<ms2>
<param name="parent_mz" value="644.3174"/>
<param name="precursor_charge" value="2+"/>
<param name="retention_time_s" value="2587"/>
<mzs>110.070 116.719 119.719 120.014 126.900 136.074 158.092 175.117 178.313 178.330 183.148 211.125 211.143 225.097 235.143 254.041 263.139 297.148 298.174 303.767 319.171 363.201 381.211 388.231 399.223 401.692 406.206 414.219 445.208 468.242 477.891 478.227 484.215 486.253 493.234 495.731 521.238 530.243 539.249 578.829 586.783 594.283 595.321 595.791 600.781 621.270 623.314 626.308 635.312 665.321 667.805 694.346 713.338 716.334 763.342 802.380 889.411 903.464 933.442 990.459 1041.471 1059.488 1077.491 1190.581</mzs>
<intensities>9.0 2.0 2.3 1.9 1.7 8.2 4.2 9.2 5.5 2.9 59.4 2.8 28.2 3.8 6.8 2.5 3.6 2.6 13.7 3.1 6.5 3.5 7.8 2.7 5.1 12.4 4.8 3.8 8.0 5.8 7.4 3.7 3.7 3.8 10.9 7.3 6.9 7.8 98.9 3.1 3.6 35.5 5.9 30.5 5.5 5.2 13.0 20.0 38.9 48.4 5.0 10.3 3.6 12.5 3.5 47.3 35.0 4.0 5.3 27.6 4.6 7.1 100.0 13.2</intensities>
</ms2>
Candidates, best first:
#1 PISTSHATSSGSR - 99%
Molecular formula: C51H86N18O21; Theoretical neutral mass: 1286.6215 Da; Cleavages seen: 11 of 12; Cleavage: one end was not made by the enzyme
Interpreted peaks: 1077.49: y(11), 539.25: y(11)++, 183.15: a(2), 665.32: y(7), 802.38: y(8), 635.31: precursor-H2O++, 594.28: y(6), 889.41: y(9), 595.79: y(12)++, 211.14: b(2), 990.46: y(10), 298.17: b(3), 1190.58: y(12), 623.31: b(6), 401.69: y(8)++, 493.23: y(5), 694.35: b(7), 175.12: y(1), 110.07: imm. H, 445.21: y(9)++, 381.21: b(4)-H2O, 530.24: y(11)-H2O++, 495.73: y(10)++, 1059.49: y(11)-H2O, 319.17: y(3), 595.32: a(6), 468.24: b(5)-H2O, 399.22: b(4), 406.21: y(4), 158.09: y(1)-NH3, 486.25: b(5), 225.10: internal-SH, 586.78: y(12)-H2O++

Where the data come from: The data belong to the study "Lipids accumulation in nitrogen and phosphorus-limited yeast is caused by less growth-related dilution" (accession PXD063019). Species in the dataset: Yarrowia lipolytica and Rhodotorula toruloides. Recorded for this sample: strain: IFO0880; material: cells; method: label-free data-dependent acquisition, Orbitrap Fusion Lumos. Enzymatic digestion was performed using trypsin. Ions fragmented via HCD.